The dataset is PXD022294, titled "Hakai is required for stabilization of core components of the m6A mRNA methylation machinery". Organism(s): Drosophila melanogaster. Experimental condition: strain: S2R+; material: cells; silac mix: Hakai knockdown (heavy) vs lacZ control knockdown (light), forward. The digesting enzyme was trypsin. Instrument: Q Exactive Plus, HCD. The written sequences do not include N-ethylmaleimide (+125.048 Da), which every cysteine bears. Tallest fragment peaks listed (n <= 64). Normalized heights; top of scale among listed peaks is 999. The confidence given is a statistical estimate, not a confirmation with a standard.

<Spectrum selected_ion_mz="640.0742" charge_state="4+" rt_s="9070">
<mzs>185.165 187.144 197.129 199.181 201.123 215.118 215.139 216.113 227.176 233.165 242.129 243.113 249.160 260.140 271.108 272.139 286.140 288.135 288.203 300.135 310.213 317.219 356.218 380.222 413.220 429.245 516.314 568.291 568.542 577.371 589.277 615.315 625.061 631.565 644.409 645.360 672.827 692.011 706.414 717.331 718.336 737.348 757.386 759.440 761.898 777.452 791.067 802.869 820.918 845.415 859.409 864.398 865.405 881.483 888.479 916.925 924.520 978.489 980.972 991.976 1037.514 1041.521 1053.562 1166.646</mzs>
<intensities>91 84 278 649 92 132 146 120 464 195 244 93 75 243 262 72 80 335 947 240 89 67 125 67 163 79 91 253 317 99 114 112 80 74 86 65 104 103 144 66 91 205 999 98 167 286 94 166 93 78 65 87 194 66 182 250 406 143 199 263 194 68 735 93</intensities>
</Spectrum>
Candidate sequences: {"WTPVIKDIMEDCIEDKLDLR": "99%"}
Elemental formula: C113H181N27O36S2
Calculated monoisotopic mass: 2556.2604 Da
Intensity explained: 42%
Bonds covered: 15 of 19
From protein: Protein ROP (Rop, Q07327)
Residues: 486-505
Species: Drosophila melanogaster
Measured neutral mass: 2556.268 Da
Stretches of unproven order: P3-V4, C12-I13, L17-D18, L19-R20
Interpreted peaks:
260.14: a2
288.14: b2
288.20: y2
310.21: internal PVI
380.22: y6^2
516.31: y4
568.29: y18^4
568.54: y18^4+i
615.32: y9^2
644.41: y5
672.83: y10^2
692.01: y16^3
737.35: y11^2
757.39: y18^3
759.44: y6
791.07: y19^3
802.87: y12^2
859.41: y13^2
888.48: y7
916.93: y14^2
980.97: y15^2
1037.51: y16^2